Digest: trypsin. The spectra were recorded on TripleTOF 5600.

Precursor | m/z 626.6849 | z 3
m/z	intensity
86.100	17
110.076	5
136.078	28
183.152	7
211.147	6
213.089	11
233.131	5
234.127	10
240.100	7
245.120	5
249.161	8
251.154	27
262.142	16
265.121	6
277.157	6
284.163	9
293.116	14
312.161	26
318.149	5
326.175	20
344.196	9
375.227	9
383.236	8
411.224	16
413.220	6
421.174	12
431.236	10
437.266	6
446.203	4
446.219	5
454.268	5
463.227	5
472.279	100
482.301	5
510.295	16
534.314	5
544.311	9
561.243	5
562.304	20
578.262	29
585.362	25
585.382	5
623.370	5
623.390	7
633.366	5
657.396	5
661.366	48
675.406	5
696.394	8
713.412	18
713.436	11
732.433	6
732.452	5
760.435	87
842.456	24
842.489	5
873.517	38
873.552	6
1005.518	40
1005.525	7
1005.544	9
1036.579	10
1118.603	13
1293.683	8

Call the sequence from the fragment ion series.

Neutral mass 1877.033 Da (precursor m/z 626.6849, 3+).

y series | from C-terminus | start H2O + H+ (19.018):
y2 262.142: +243.124 = maybe D + K, or R + S; order not shown
y3 375.227: +113.085 = L/I
y4 472.279: +97.052 = P
y5 585.362: +113.083 = L/I
y6 713.412: +128.050 = Q
y7 842.456: +129.044 = E
y8 1005.525: +163.069 = Y
y9 1118.603: +113.078 = L/I
Intact peptide (MH+) less the final y ion: 759.44 = residues left unassigned

b-ion ladder, read starting at the N-terminus, from a single proton (1.007):
b2 251.154: +250.147 = maybe H + L/I; order not shown
b4 463.227: +212.073 = maybe D + P; order not shown
b5 562.304: +99.077 = V
b6 661.366: +99.062 = V
b7 760.435: +99.069 = V
b8 873.517: +113.082 = L/I
b9 1036.579: +163.062 = Y
b11 1293.683: +257.104 = maybe A + W, or E + Q; order not shown

So far the sequence reads [250.147][212.073]VVVLYEQLPL[243.124], with masses in place of the unread parts. Each L may be isoleucine.

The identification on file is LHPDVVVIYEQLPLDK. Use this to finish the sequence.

Gap 250.147 -> LH (250.143)
Gap 212.073 -> PD (212.080)
Gap 243.124 -> DK (243.122)
The whole peptide comes to 1877.030 Da, against 1877.033 measured.

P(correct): 99%
Fragment ions: 136.08 is imm(Y), 213.09 is PD internal, 251.15 is b2, 262.14 is y2, 375.23 is y3, 411.22 is PDVV internal, 413.22 is y7-NH3^2, 421.17 is YEQ internal, 437.27 is b8^2, 454.27 is y4-H2O, 463.23 is b4, 472.28 is y4, 510.30 is PDVVV internal, 562.30 is b5, 585.36 is y5, 661.37 is b6, 696.39 is y6-NH3, 713.41 is y6, 760.44 is b7, 842.46 is y7, 873.52 is b8, 1005.53 is y8, 1036.58 is b9, 1118.60 is y9, 1293.68 is b11